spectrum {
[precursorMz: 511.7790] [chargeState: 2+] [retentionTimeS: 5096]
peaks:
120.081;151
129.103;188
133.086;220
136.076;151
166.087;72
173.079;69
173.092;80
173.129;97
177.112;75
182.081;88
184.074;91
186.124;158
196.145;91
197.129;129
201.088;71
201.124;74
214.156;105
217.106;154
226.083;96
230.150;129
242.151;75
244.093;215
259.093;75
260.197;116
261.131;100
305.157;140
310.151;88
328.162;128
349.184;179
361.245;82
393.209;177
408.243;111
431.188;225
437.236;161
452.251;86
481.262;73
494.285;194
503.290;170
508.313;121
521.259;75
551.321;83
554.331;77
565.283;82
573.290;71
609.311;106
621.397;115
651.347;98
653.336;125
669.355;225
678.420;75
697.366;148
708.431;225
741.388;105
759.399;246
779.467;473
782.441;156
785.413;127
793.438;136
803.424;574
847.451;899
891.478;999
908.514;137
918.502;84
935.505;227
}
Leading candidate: NEASIFTKL, 99%
Molecular formula: C46H75N11O15
Share of listed intensity explained: 26%
Backbone bonds with an ion: 7 of 8
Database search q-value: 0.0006
Precursor neutral mass: 1021.543 Da
Annotated peaks:
- 120.081: F immonium
- 226.083: b2-H2O
- 244.093: b2
- 260.197: y2
- 361.245: y3
- 508.313: y4
- 621.397: y5
- 708.431: y6
- 779.467: y7
- 891.478: y8-NH3
- 908.514: y8

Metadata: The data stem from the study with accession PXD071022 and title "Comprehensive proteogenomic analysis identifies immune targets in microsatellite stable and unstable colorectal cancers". Sample: Homo sapiens. The sample: material: primary tumor tissue (colon); clinical group: colorectal signet ring cell carcinoma; extract: HLA class I peptides (W6/32 immunoprecipitation). The peptides under study were measured in the absence of a protease digestion step. MS used: Orbitrap Ascend.